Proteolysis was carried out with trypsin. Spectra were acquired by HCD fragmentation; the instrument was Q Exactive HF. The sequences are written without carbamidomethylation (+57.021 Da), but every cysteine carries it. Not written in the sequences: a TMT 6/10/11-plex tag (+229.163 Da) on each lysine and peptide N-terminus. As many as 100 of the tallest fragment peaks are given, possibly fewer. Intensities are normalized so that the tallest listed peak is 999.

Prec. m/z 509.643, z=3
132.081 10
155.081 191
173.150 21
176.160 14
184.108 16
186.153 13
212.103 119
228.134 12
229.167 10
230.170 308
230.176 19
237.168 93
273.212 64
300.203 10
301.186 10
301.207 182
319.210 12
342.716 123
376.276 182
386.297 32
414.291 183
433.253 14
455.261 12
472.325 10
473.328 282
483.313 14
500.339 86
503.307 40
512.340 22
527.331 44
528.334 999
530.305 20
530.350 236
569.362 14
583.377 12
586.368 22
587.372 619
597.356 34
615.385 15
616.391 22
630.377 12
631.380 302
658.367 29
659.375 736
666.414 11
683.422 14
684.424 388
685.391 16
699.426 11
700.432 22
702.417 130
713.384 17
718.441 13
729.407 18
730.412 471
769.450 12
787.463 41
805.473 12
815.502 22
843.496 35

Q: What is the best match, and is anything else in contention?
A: ALNMAIPGGPK, probability 99%

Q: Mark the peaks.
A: b3 = 528.33, b4 = 659.38, y4 = 587.37, b5 = 730.41, y5 = 684.42, intact tag = 230.17, a4 = 631.38, y2 = 473.33, y3 = 530.35, int(PG) = 155.08, b2 = 414.29, y1 = 376.28, b1 = 301.21, a5 = 702.42, y5²⁺ = 342.72, int(PGG) = 212.10, y2²⁺ = 237.17, a3 = 500.34, a1 = 273.21, b6 = 843.50, a2 = 386.30, a6 = 815.50, y3-H2O = 512.34, b5-NH3 = 713.38, y4-H2O = 569.36, int(LN) = 228.13

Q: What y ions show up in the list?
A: y1, y2, y3, y4 and y5.

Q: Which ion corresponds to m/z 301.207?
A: The signal at m/z 301.207 corresponds to b1, namely the first residue (A), charge 1+.